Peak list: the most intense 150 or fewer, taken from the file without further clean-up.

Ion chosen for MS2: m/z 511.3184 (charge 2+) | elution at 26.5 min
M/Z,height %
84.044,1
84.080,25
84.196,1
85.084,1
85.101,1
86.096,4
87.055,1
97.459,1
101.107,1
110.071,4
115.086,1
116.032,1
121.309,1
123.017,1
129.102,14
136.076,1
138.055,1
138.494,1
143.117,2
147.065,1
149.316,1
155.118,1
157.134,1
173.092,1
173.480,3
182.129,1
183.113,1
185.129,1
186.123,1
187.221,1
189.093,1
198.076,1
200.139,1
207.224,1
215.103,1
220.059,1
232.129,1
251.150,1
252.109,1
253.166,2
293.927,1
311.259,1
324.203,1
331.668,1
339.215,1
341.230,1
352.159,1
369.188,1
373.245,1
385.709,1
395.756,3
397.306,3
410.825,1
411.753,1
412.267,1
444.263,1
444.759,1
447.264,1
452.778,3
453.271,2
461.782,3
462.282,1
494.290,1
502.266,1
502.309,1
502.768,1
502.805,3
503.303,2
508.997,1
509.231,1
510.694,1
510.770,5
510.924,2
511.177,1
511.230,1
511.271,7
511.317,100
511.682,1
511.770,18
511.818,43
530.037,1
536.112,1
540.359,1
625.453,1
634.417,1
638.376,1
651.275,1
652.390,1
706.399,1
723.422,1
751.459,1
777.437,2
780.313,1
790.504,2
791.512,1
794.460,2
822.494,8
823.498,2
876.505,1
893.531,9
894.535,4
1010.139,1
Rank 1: KAALRIHNV
Match confidence: 0.99
Theoretical neutral mass: 1020.6192 Da; Precursor mass error: +2.9 ppm; Explained intensity: 70%; Backbone bonds with an ion: 8 of 8; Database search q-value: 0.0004; Neutral mass: 1020.622 Da; Order not shown by the fragments: none
Assignments:
- 84.080: immonium K-NH3
- 85.084: immonium K-NH3 M+1
- 86.096: immonium L/I
- 87.055: immonium N
- 101.107: a1
- 110.071: immonium H
- 182.129: b2-H2O
- 183.113: b2-NH3
- 200.139: b2
- 215.103: y2-NH3
- 232.129: y2
- 253.166: b3-H2O
- 341.230: int(ALR)
- 352.159: y3-NH3
- 369.188: y3
- 395.756: b7++
- 411.753: y7++
- 412.267: int(AALR)
- 444.263: b8-NH3++
- 452.778: b8++
- 502.309: parent-H2O++
- 502.805: parent-NH3++
- 503.303: parent-NH3++ M+1
- 511.317: parent++
- 511.818: parent++ M+1
- 540.359: b5
- 638.376: y5
- 751.459: y6
- 790.504: b7
- 791.512: b7 M+1
- 822.494: y7
- 823.498: y7 M+1
- 876.505: y8-NH3
- 893.531: y8
- 894.535: y8 M+1

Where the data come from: The sample comes from Homo sapiens. A protease was not used on the sample before the peptides were measured. Spectra were acquired by HCD fragmentation; the instrument was Orbitrap Fusion.